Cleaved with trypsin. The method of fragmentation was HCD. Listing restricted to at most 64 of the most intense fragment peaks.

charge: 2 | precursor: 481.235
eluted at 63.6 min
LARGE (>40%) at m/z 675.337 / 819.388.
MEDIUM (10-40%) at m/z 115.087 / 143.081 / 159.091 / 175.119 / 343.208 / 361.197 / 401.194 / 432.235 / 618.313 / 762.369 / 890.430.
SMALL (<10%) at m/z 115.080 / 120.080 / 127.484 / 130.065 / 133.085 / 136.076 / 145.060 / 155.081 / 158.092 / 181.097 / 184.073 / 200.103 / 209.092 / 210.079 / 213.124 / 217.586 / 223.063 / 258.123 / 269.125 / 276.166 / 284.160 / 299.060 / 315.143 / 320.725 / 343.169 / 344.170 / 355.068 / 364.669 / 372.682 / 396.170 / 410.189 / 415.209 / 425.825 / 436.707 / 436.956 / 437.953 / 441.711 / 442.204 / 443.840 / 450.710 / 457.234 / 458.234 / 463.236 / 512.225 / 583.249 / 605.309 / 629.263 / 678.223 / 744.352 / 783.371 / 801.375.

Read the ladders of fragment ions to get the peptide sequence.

The 2+ precursor ion, m/z 481.235, has neutral mass 960.455 Da.

Stepping through the y ions from the C-terminus, beginning from water plus a proton (19.018):
y1 175.119: +156.101 = R
y2 361.197: +186.078 = W
y3 432.235: +71.038 = A
y4 618.313: +186.078 = W
y5 675.337: +57.024 = G
y6 762.369: +87.032 = S
y7 819.388: +57.019 = G
y8 890.430: +71.042 = A
What remains between the final y ion and the whole peptide (MH+)? 71.03 = A

b ladder, starting at 1.007 for a proton, read from the N-terminus:
b2 143.081: +142.074 = perhaps A + A
b3 200.103: +57.022 = G

Matched to AAGSGWAWR, 960.457 Da calc.

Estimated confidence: high, 99%
Explained peaks: 175.119 (y1 +R) | 361.197 (y2 +W) | 432.235 (y3 +A) | 618.313 (y4 +W) | 675.337 (y5 +G) | 762.369 (y6 +S) | 819.388 (y7 +G) | 890.430 (y8 +A) | 143.081 (b2 +AA) | 200.103 (b3 +G) | 158.092 (y1-NH3) | 344.170 (y2-NH3) | 415.209 (y3-NH3) | 744.352 (y6-H2O) | 372.682 (y6-H2O²⁺) | 801.375 (y7-H2O) | 401.194 (y7-H2O²⁺) | 436.707 (y8-H2O²⁺) | 269.125 (b4-H2O) | 512.225 (b6-H2O) | 115.087 (a2) | 145.060 (internal GS) | 258.123 (internal WA) | 315.143 (internal GWA) | 159.091 (W immonium)